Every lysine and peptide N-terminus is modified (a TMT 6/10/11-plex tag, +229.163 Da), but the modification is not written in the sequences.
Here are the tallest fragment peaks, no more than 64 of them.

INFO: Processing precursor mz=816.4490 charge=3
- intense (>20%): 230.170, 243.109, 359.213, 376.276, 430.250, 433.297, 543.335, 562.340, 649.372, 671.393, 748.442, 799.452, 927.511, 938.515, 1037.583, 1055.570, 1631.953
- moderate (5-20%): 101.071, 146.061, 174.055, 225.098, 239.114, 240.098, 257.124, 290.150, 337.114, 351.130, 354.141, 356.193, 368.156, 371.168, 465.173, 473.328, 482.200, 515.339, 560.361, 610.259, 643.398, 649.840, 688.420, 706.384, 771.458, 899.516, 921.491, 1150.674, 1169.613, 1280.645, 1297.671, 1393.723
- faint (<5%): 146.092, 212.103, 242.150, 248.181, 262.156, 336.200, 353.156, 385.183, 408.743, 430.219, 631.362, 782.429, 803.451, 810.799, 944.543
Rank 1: EAIQQQQNQLVW(+3.99)VSEGK - strong, 90%
PTMs: oxidation to kynurenine on W12
Elemental formula: C101[13C]8H177N27[15N]2O34
Intensity explained: 82%
Protein match: Tight junction protein 1 (TJP1, O97758)
Location: 787-803
Taxon: Canis lupus
Order taken from the database: none
Interpreted peaks: 376.276 is y1 +K, 433.297 is y2 +G, 562.340 is y3 +E, 649.372 is y4 +S, 748.442 is y5 +V, 938.515 is y6 +W(+3.99), 1037.583 is y7 +V, 1150.674 is y8 +L, 359.213 is b1 +E, 430.250 is b2 +A, 543.335 is b3 +I, 671.393 is b4 +Q, 799.452 is b5 +Q, 927.511 is b6 +Q, 1055.570 is b7 +Q, 1169.613 is b8 +N, 1297.671 is b9 +Q, 631.362 is y4-H2O, 921.491 is y6-NH3, 782.429 is b5-NH3, 1280.645 is b9-NH3, 1393.723 is b10-NH3, 515.339 is a3, 643.398 is a4, 771.458 is a5, 899.516 is a6, 242.150 is int(IQ), 243.109 is int(QN), 257.124 is int(QQ), 262.156 is int(VW(+3.99)-CO), 290.150 is int(VW(+3.99)), 356.193 is int(NQL), 371.168 is int(QQN), 385.183 is int(QQQ), 101.071 is imm Q, 230.170 is tag ion

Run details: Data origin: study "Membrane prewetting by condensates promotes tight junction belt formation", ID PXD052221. The sample was sourced from Canis lupus familiaris. Time-resolved APEX2 proximity proteomics of ZO-1 in MDCK-II cells after a calcium switch, to follow how tight junction composition changes during belt assembly. Samples are compared with the calcium-depleted state (time zero) using TMT10plex labelling. Conditions of this sample: strain: MDCK-II. The protease here was trypsin. Spectrometer: Orbitrap Fusion Lumos.